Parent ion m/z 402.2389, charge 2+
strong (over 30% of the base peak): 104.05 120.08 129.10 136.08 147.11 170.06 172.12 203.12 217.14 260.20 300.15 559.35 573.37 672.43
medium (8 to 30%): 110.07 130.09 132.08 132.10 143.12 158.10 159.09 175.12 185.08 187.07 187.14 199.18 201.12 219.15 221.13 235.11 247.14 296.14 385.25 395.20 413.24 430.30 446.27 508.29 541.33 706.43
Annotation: 104.05 Imm-M, 129.10 y1-H2O, 130.09 y1-NH3, 147.11 y1, 217.14 a2, 260.20 y2, 300.15 IEG internal, 413.24 IEGI internal, 430.30 y4, 541.33 y5-H2O, 559.35 y5, 672.43 y6
Possible sequences:
1. MIEGILK (0.99)
Formula: C36H66N8O10S; Share of listed intensity explained: 47%; Cleavages seen: 5 of 6; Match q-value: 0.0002; Taxon: Drosophila melanogaster; Order not fixed by the main ion series: G4-I5

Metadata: Biological source: Drosophila melanogaster. Protein cleavage by trypsin. Setup: Q Exactive, HCD.